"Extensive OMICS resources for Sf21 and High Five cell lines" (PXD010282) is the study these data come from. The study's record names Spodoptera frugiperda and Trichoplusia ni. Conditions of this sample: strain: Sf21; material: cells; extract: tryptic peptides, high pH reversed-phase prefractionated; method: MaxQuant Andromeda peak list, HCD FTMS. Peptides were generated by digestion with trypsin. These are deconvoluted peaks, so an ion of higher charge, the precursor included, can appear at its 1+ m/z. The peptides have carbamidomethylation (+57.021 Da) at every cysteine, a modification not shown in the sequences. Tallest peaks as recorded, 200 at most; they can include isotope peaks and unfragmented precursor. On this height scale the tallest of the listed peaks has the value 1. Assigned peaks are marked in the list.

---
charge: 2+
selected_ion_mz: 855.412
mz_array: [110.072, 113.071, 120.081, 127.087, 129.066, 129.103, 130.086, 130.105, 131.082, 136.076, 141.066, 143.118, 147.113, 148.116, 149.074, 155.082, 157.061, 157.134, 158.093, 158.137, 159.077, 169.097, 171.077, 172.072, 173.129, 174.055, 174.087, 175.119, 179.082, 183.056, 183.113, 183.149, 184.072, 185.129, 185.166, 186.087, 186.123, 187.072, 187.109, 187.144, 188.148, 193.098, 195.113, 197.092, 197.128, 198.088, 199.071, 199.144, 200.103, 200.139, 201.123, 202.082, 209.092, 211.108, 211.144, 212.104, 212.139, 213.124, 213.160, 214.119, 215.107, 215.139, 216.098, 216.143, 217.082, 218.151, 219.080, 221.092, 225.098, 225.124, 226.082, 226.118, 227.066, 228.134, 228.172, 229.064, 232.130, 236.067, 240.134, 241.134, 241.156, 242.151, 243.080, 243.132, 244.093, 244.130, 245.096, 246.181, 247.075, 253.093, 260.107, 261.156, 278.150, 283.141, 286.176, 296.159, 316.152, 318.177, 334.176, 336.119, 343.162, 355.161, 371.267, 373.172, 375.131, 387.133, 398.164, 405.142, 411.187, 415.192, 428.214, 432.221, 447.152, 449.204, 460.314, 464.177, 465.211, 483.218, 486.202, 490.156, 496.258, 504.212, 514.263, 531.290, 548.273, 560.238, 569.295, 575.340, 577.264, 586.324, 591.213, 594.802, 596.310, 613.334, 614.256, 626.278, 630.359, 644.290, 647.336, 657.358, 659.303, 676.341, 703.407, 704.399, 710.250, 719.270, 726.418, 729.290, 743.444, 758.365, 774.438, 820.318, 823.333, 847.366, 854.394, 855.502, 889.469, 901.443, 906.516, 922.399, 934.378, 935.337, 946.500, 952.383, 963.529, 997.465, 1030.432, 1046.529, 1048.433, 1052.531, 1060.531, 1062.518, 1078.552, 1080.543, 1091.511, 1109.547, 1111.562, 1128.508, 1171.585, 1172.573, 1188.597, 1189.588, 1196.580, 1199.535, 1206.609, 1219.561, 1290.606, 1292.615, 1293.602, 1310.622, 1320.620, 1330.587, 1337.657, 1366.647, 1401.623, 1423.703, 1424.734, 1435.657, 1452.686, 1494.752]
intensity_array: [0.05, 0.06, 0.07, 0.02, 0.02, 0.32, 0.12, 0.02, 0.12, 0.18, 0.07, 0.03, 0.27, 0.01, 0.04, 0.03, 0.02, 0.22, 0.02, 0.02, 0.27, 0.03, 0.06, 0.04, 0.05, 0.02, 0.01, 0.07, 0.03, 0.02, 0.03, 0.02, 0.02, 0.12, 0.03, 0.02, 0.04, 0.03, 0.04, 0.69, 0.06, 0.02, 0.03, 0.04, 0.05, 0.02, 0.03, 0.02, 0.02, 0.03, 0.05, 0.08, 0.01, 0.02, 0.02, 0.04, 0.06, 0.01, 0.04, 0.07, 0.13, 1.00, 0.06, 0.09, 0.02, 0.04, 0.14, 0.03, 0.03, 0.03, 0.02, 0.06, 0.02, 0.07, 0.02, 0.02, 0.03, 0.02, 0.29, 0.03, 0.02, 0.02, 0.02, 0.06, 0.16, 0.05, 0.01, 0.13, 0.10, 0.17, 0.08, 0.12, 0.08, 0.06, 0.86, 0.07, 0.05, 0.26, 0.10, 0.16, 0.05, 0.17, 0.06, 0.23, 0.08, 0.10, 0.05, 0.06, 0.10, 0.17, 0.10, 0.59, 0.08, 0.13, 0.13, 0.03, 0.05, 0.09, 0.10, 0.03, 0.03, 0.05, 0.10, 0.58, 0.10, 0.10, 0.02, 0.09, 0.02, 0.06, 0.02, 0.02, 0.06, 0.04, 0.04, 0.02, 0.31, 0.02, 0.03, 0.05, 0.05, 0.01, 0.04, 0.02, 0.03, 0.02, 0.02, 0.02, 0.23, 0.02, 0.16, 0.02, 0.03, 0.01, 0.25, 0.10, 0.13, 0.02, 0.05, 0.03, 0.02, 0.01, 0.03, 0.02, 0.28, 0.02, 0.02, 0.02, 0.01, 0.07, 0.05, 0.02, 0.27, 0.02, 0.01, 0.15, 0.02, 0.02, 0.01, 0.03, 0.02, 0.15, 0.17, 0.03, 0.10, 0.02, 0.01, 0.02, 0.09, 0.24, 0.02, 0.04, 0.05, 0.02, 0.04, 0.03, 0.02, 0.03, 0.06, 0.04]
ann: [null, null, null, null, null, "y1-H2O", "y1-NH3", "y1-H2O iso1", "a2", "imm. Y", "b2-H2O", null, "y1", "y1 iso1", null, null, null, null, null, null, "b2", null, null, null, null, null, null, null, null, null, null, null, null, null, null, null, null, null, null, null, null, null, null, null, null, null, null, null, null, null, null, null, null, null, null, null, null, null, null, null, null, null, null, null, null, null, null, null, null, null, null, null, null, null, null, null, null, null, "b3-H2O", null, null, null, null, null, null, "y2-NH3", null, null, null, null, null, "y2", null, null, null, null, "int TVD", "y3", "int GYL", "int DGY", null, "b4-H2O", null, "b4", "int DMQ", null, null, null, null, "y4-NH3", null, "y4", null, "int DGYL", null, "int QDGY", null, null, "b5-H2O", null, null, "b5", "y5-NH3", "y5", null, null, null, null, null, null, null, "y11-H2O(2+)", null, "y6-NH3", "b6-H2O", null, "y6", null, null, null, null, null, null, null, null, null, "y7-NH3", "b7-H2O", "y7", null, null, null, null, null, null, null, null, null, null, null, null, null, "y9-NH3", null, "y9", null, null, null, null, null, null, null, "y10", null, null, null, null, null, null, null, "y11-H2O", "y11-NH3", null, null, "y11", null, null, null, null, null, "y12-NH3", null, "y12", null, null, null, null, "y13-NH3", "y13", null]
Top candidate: GTVDMQDGYLVVNGNK
Assignment confidence: 0.99
Modified residues: none
Molecular formula: C72H116N20O26S
Backbone bonds with an ion: 13 of 15
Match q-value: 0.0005
Protein: Glyceraldehyde-3-phosphate dehydrogenase (LOC118271716, A0A0K2CTV2)
Residues: 55-70
Taxon: Spodoptera frugiperda